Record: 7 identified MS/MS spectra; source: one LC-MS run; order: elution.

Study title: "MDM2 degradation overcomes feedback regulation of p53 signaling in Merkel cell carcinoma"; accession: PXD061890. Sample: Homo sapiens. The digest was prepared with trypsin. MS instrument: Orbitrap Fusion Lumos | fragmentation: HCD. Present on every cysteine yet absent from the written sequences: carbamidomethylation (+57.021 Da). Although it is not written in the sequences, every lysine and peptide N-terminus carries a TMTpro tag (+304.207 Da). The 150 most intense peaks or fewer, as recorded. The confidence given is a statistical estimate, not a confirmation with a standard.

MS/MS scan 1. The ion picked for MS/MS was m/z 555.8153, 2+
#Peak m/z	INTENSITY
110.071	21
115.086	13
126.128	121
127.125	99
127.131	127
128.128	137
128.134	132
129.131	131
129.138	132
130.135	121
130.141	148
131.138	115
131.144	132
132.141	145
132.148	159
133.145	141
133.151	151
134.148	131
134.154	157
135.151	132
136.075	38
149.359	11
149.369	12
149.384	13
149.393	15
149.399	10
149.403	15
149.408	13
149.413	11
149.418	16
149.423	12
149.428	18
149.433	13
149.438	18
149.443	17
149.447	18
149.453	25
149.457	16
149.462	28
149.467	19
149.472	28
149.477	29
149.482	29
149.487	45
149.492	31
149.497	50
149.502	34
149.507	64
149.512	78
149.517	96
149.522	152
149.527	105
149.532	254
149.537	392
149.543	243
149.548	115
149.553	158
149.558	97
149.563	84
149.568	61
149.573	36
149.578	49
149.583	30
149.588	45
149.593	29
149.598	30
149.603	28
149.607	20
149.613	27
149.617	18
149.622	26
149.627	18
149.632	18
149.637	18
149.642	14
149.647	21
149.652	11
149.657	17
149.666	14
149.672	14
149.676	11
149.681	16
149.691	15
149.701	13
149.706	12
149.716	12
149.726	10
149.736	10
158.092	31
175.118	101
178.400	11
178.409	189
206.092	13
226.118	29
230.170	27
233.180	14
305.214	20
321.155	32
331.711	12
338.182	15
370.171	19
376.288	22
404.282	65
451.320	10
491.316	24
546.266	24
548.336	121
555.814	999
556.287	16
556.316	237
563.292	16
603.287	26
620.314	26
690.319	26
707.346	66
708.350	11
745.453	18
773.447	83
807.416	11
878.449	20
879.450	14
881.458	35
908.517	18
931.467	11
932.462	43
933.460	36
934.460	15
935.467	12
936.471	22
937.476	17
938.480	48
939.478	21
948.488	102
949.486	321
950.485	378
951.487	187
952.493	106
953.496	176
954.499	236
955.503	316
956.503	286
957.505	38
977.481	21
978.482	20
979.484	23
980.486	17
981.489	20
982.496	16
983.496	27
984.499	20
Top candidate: VSGPQYR (good)
Peak identities: 175.118 is y1; 338.182 is y2; 563.292 is y4; 620.314 is y5; 707.346 is y6; 404.282 is b1; 491.316 is b2; 548.336 is b3; 773.447 is b5; 158.092 is y1-NH3; 321.155 is y2-NH3; 546.266 is y4-NH3; 603.287 is y5-NH3; 690.319 is y6-NH3; 376.288 is a1; 745.453 is a5; 555.814 is prec 2+; 136.075 is Imm-Y; 305.214 is cleaved tag; 126.128 is reporter ion; 127.125 is reporter ion; 127.131 is reporter ion; 128.128 is reporter ion; 128.134 is reporter ion; 129.131 is reporter ion; 129.138 is reporter ion; 130.135 is reporter ion; 130.141 is reporter ion; 131.138 is reporter ion; 131.144 is reporter ion; 132.141 is reporter ion; 132.148 is reporter ion; 133.145 is reporter ion; 133.151 is reporter ion; 134.148 is reporter ion; 134.154 is reporter ion; 135.151 is reporter ion; 556.316 is prec 2+ isotope; 708.350 is y6 isotope

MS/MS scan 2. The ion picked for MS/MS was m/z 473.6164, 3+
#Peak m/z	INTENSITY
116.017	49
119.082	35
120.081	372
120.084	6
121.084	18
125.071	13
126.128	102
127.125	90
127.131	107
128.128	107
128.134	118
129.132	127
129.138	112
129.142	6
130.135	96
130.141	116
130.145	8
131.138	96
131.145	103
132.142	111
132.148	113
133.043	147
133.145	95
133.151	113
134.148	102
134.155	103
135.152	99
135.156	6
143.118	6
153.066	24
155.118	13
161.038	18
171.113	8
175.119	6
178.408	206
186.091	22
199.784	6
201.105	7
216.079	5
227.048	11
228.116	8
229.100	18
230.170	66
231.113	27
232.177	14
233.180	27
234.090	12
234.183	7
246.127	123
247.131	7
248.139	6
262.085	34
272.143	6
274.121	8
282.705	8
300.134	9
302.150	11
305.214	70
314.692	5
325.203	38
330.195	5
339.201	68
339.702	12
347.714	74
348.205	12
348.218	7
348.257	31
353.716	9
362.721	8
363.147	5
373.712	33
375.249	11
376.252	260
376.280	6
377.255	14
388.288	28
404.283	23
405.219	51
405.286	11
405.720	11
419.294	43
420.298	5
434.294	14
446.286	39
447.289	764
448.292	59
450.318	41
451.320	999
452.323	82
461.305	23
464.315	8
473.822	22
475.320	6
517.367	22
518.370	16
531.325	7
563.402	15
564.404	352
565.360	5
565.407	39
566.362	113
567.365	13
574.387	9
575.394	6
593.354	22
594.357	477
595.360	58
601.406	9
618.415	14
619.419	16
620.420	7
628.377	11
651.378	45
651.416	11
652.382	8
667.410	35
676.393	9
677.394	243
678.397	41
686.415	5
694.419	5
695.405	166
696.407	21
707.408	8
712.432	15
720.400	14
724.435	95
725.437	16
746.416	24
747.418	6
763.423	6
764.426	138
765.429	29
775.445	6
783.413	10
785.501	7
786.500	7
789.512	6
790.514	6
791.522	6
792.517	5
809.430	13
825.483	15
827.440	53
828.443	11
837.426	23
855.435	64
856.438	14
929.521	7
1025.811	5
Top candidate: AAFTCIK (firm)
Peak identities: 451.320 is y1; 564.404 is y2; 282.705 is y2 2+; 724.435 is y3; 362.721 is y3 2+; 825.483 is y4; 376.252 is b1; 447.289 is b2; 594.357 is b3; 695.405 is b4; 855.435 is b5; 434.294 is y1-NH3; 707.408 is y3-NH3; 677.394 is b4-H2O; 837.426 is b5-H2O; 348.257 is a1; 419.294 is a2; 566.362 is a3; 667.410 is a4; 827.440 is a5; 234.090 is int(TC-CO); 246.127 is int(CI-CO); 262.085 is int(TC); 274.121 is int(CI); 120.081 is Imm-F; 133.043 is Imm-C(cam); 305.214 is cleaved tag; 126.128 is reporter ion; 127.125 is reporter ion; 127.131 is reporter ion; 128.128 is reporter ion; 128.134 is reporter ion; 129.132 is reporter ion; 129.138 is reporter ion; 129.142 is reporter ion; 130.135 is reporter ion; 130.141 is reporter ion; 130.145 is reporter ion; 131.138 is reporter ion; 131.145 is reporter ion; 132.142 is reporter ion; 132.148 is reporter ion; 133.145 is reporter ion; 133.151 is reporter ion; 134.148 is reporter ion; 134.155 is reporter ion; 135.152 is reporter ion; 135.156 is reporter ion; 121.084 is Imm-F isotope; 247.131 is int(CI-CO) isotope; 377.255 is b1 isotope; 420.298 is a2 isotope; 448.292 is b2 isotope; 452.323 is y1 isotope; 565.407 is y2 isotope; 567.365 is a3 isotope; 595.360 is b3 isotope; 678.397 is b4-H2O isotope; 696.407 is b4 isotope; 725.437 is y3 isotope; 828.443 is a5 isotope; 856.438 is b5 isotope

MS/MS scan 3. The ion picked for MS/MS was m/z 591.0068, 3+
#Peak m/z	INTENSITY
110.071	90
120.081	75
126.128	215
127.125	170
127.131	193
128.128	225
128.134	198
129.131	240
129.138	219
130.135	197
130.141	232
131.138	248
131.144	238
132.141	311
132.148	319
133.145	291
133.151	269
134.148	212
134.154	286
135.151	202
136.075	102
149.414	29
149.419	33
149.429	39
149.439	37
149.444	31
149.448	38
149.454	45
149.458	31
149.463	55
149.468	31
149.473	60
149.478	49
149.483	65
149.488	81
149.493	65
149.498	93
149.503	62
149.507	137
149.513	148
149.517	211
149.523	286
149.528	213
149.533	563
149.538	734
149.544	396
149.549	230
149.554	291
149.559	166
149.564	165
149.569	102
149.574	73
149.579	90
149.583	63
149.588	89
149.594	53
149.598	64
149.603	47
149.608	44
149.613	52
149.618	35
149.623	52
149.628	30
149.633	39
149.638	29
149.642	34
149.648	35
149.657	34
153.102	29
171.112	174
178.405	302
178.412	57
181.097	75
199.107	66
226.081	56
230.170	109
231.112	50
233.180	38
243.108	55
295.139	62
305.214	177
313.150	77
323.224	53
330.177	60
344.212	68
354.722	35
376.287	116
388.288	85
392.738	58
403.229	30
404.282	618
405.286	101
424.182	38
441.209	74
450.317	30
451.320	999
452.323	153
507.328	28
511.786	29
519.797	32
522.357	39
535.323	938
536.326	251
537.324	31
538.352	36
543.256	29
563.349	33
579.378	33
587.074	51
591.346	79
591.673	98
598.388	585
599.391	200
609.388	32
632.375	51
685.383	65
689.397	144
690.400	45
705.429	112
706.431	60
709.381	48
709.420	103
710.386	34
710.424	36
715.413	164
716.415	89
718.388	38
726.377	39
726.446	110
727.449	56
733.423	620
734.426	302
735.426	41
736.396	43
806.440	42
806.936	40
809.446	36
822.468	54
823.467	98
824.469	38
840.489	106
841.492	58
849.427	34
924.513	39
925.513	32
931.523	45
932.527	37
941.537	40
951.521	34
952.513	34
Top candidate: VMPTPTNQFK (firm)
Peak identities: 451.320 is y1; 598.388 is y2; 726.446 is y3; 840.489 is y4; 941.537 is y5; 519.797 is y6 2+; 404.282 is b1; 535.323 is b2; 632.375 is b3; 733.423 is b4; 931.523 is b6; 709.420 is y3-NH3; 823.467 is y4-NH3; 924.513 is y5-NH3; 715.413 is b4-H2O; 376.287 is a1; 507.328 is a2; 705.429 is a4; 295.139 is int(PTN-H2O); 313.150 is int(PTN); 441.209 is int(PTNQ); 120.081 is Imm-F; 305.214 is cleaved tag; 126.128 is reporter ion; 127.125 is reporter ion; 127.131 is reporter ion; 128.128 is reporter ion; 128.134 is reporter ion; 129.131 is reporter ion; 129.138 is reporter ion; 130.135 is reporter ion; 130.141 is reporter ion; 131.138 is reporter ion; 131.144 is reporter ion; 132.141 is reporter ion; 132.148 is reporter ion; 133.145 is reporter ion; 133.151 is reporter ion; 134.148 is reporter ion; 134.154 is reporter ion; 135.151 is reporter ion; 405.286 is b1 isotope; 452.323 is y1 isotope; 536.326 is b2 isotope; 599.391 is y2 isotope; 706.431 is a4 isotope; 710.424 is y3-NH3 isotope; 716.415 is b4-H2O isotope; 727.449 is y3 isotope; 734.426 is b4 isotope; 735.426 is b4 2nd isotope; 824.469 is y4-NH3 isotope; 841.492 is y4 isotope; 925.513 is y5-NH3 isotope; 932.527 is b6 isotope

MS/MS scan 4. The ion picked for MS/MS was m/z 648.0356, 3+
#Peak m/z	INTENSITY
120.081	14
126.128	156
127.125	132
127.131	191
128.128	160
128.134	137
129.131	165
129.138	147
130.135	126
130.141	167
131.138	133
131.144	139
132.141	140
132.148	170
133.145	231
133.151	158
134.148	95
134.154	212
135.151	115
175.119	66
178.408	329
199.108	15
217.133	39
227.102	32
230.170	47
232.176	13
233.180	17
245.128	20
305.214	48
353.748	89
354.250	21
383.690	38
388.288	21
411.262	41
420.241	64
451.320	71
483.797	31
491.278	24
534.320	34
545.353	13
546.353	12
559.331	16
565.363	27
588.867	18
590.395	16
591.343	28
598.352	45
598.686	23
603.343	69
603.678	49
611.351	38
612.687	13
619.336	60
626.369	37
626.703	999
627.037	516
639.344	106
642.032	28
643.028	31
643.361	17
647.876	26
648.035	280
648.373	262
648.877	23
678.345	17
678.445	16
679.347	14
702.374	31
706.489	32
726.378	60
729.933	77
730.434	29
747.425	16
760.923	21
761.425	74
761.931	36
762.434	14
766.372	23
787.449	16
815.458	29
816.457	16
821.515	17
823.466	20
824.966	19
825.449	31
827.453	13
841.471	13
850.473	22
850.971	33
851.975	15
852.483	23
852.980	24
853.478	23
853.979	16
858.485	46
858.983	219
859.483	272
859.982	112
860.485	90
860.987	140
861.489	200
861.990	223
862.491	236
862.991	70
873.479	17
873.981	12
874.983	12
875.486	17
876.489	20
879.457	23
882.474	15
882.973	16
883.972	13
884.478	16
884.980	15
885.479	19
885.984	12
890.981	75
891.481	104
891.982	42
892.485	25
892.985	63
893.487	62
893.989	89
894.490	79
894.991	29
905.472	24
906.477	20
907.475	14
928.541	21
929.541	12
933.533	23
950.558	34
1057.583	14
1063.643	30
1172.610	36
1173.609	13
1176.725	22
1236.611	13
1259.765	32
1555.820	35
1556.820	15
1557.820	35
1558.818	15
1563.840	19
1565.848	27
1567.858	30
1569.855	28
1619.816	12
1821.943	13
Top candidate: DAQM[+15.9949]LIEDVKR (good)
Peak identities: 175.119 is y1; 706.489 is y3; 353.748 is y3 2+; 821.515 is y4; 411.262 is y4 2+; 950.558 is y5; 1063.643 is y6; 1176.725 is y7; 588.867 is y7 2+; 420.241 is b1; 491.278 is b2; 619.336 is b3; 766.372 is b4; 879.457 is b5; 1236.611 is b8; 590.395 is y2-NH3; 933.533 is y5-NH3; 1259.765 is y8-CH4SO; 702.374 is b4-CH4SO; 815.458 is b5-CH4SO; 928.541 is b6-CH4SO; 1057.583 is b7-CH4SO; 1172.610 is b8-CH4SO; 875.486 is b10-H2O 2+; 591.343 is a3; 626.703 is prec-CH4SO 3+; 642.032 is prec-H2O 3+; 648.035 is prec 3+; 305.214 is cleaved tag; 126.128 is reporter ion; 127.125 is reporter ion; 127.131 is reporter ion; 128.128 is reporter ion; 128.134 is reporter ion; 129.131 is reporter ion; 129.138 is reporter ion; 130.135 is reporter ion; 130.141 is reporter ion; 131.138 is reporter ion; 131.144 is reporter ion; 132.141 is reporter ion; 132.148 is reporter ion; 133.145 is reporter ion; 133.151 is reporter ion; 134.148 is reporter ion; 134.154 is reporter ion; 135.151 is reporter ion; 354.250 is y3 2+ isotope; 627.037 is prec-CH4SO 3+ isotope; 648.373 is prec 3+ isotope; 816.457 is b5-CH4SO isotope; 929.541 is b6-CH4SO isotope; 1173.609 is b8-CH4SO isotope

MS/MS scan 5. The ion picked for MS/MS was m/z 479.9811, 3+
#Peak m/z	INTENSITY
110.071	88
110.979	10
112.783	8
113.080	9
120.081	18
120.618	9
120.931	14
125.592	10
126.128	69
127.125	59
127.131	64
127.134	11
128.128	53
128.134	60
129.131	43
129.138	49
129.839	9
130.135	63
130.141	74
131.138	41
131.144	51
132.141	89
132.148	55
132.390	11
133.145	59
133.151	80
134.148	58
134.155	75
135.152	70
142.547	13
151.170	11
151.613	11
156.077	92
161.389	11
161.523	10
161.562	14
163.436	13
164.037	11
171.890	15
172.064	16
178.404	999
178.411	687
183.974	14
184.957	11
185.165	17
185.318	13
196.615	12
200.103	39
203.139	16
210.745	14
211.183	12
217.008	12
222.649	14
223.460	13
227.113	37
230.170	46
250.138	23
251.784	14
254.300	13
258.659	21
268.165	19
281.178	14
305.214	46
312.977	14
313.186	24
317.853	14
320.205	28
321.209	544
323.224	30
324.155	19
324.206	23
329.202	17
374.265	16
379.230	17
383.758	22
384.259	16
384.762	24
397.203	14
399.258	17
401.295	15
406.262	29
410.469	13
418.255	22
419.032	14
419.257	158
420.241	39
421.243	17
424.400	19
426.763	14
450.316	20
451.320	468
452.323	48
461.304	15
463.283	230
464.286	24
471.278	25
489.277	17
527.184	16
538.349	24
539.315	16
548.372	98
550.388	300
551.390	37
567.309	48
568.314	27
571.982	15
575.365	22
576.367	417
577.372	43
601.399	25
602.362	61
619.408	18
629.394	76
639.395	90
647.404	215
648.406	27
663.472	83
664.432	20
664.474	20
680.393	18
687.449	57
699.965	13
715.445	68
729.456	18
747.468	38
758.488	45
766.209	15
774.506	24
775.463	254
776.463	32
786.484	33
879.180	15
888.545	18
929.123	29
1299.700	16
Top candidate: TGIAQLVK (firm)
Peak identities: 451.320 is y1; 550.388 is y2; 663.472 is y3; 406.262 is b1; 463.283 is b2; 576.367 is b3; 647.404 is b4; 775.463 is b5; 888.545 is b6; 774.506 is y4-NH3; 629.394 is b4-H2O; 548.372 is a3; 619.408 is a4; 747.468 is a5; 313.186 is int(IAQ); 305.214 is cleaved tag; 126.128 is reporter ion; 127.125 is reporter ion; 127.131 is reporter ion; 127.134 is reporter ion; 128.128 is reporter ion; 128.134 is reporter ion; 129.131 is reporter ion; 129.138 is reporter ion; 130.135 is reporter ion; 130.141 is reporter ion; 131.138 is reporter ion; 131.144 is reporter ion; 132.141 is reporter ion; 132.148 is reporter ion; 133.145 is reporter ion; 133.151 is reporter ion; 134.148 is reporter ion; 134.155 is reporter ion; 135.152 is reporter ion; 452.323 is y1 isotope; 464.286 is b2 isotope; 551.390 is y2 isotope; 577.372 is b3 isotope; 648.406 is b4 isotope; 664.474 is y3 isotope; 776.463 is b5 isotope

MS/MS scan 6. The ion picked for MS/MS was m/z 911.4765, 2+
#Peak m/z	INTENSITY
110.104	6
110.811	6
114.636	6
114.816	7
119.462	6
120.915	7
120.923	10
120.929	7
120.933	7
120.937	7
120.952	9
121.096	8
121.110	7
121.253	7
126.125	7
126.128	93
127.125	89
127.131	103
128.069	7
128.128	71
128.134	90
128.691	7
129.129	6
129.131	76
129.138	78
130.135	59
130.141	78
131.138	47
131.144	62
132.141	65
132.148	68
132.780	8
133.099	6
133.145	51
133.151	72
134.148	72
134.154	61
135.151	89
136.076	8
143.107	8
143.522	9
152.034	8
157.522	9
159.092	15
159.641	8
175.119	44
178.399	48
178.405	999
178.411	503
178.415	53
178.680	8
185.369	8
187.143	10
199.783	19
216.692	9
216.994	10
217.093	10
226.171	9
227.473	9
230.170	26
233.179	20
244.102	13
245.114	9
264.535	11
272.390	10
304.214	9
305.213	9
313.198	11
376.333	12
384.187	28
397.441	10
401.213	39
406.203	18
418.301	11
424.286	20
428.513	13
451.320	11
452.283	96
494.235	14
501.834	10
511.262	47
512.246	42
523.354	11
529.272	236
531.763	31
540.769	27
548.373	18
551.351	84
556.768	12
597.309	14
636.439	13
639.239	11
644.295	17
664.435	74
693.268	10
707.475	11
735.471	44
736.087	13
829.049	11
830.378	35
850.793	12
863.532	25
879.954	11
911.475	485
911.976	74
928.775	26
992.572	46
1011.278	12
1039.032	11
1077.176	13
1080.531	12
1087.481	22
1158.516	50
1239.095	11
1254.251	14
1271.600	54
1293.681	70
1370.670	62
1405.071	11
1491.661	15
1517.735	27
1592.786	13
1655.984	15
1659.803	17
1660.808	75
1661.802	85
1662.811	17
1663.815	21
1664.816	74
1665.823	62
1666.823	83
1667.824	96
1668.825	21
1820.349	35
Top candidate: FVLAQEWDQPER (firm)
Peak identities: 175.119 is y1; 401.213 is y3; 529.272 is y4; 644.295 is y5; 830.378 is y6; 1087.481 is y8; 1158.516 is y9; 1271.600 is y10; 1370.670 is y11; 452.283 is b1; 551.351 is b2; 664.435 is b3; 735.471 is b4; 863.532 is b5; 992.572 is b6; 1293.681 is b8; 384.187 is y3-NH3; 511.262 is y4-H2O; 512.246 is y4-NH3; 424.286 is a1; 523.354 is a2; 636.439 is a3; 707.475 is a4; 911.475 is prec 2+; 159.092 is Imm-W; 305.213 is cleaved tag; 126.125 is reporter ion; 126.128 is reporter ion; 127.125 is reporter ion; 127.131 is reporter ion; 128.128 is reporter ion; 128.134 is reporter ion; 129.129 is reporter ion; 129.131 is reporter ion; 129.138 is reporter ion; 130.135 is reporter ion; 130.141 is reporter ion; 131.138 is reporter ion; 131.144 is reporter ion; 132.141 is reporter ion; 132.148 is reporter ion; 133.145 is reporter ion; 133.151 is reporter ion; 134.148 is reporter ion; 134.154 is reporter ion; 135.151 is reporter ion; 911.976 is prec 2+ isotope

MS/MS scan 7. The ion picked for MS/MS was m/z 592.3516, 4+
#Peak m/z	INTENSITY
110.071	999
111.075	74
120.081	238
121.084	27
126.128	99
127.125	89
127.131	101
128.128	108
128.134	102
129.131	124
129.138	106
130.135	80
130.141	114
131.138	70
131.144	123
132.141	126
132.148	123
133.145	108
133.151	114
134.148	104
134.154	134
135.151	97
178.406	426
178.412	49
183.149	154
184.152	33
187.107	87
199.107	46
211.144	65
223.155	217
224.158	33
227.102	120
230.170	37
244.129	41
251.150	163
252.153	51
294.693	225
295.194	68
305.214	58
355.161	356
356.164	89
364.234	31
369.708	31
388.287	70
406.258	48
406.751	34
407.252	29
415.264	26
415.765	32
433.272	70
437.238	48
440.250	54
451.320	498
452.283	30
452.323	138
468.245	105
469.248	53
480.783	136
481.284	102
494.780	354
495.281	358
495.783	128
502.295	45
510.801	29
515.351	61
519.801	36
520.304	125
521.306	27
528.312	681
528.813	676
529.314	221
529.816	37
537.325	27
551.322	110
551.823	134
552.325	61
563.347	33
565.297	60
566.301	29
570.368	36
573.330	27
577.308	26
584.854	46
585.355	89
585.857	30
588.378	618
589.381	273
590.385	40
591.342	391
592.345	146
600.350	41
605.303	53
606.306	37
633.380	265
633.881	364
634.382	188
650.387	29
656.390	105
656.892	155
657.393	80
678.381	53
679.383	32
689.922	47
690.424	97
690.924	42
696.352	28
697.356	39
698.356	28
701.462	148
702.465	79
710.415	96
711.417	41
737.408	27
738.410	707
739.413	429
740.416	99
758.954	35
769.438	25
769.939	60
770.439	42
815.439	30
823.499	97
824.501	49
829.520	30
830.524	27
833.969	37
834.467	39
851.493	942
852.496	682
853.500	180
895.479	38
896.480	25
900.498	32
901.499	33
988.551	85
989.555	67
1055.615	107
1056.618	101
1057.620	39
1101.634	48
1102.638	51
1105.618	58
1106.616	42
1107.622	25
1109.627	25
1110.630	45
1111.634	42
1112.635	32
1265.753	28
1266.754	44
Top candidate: QSAFLHLPLPEQIHK (firm)
Peak identities: 451.320 is y1; 588.378 is y2; 294.693 is y2 2+; 701.462 is y3; 829.520 is y4; 415.264 is y4 2+; 1055.615 is y6; 528.312 is y6 2+; 584.854 is y7 2+; 1265.753 is y8; 633.380 is y8 2+; 689.922 is y9 2+; 433.272 is b1; 520.304 is b2; 738.410 is b4; 851.493 is b5; 988.551 is b6; 494.780 is b6 2+; 1101.634 is b7; 551.322 is b7 2+; 656.390 is b9 2+; 769.438 is b11 2+; 570.368 is y2-H2O; 406.751 is y4-NH3 2+; 519.801 is y6-NH3 2+; 502.295 is b2-H2O; 573.330 is b3-H2O; 563.347 is a3; 710.415 is a4; 823.499 is a5; 183.149 is int(LP-CO); 199.107 is int(PE-CO); 211.144 is int(LP); 223.155 is int(LH-CO); 227.102 is int(PE); 251.150 is int(LH); 355.161 is int(PEQ); 364.234 is int(LHL); 437.238 is int(PLPE); 468.245 is int(LPEQ); 565.297 is int(PLPEQ); 605.303 is int(PEQIH); 678.381 is int(PLPEQI); 110.071 is Imm-H; 120.081 is Imm-F; 305.214 is cleaved tag; 126.128 is reporter ion; 127.125 is reporter ion; 127.131 is reporter ion; 128.128 is reporter ion; 128.134 is reporter ion; 129.131 is reporter ion; 129.138 is reporter ion; 130.135 is reporter ion; 130.141 is reporter ion; 131.138 is reporter ion; 131.144 is reporter ion; 132.141 is reporter ion; 132.148 is reporter ion; 133.145 is reporter ion; 133.151 is reporter ion; 134.148 is reporter ion; 134.154 is reporter ion; 135.151 is reporter ion; 111.075 is Imm-H isotope; 121.084 is Imm-F isotope; 184.152 is int(LP-CO) isotope; 224.158 is int(LH-CO) isotope; 252.153 is int(LH) isotope; 295.194 is y2 2+ isotope; 356.164 is int(PEQ) isotope; 407.252 is y4-NH3 2+ isotope; 452.323 is y1 isotope; 469.248 is int(LPEQ) isotope; 495.281 is b6 2+ isotope; 495.783 is b6 2+ 2nd isotope; 521.306 is b2 isotope; 528.813 is y6 2+ isotope; 529.314 is y6 2+ 2nd isotope; 529.816 is y6 2+ 3rd isotope; 551.823 is b7 2+ isotope; 552.325 is b7 2+ 2nd isotope; 566.301 is int(PLPEQ) isotope; 589.381 is y2 isotope; 590.385 is y2 2nd isotope; 606.306 is int(PEQIH) isotope; 633.881 is y8 2+ isotope; 634.382 is y8 2+ 2nd isotope; 656.892 is b9 2+ isotope; 657.393 is b9 2+ 2nd isotope; 679.383 is int(PLPEQI) isotope; 702.465 is y3 isotope; 711.417 is a4 isotope; 739.413 is b4 isotope; 740.416 is b4 2nd isotope; 824.501 is a5 isotope; 830.524 is y4 isotope; 852.496 is b5 isotope; 853.500 is b5 2nd isotope; 989.555 is b6 isotope; 1056.618 is y6 isotope; 1057.620 is y6 2nd isotope; 1102.638 is b7 isotope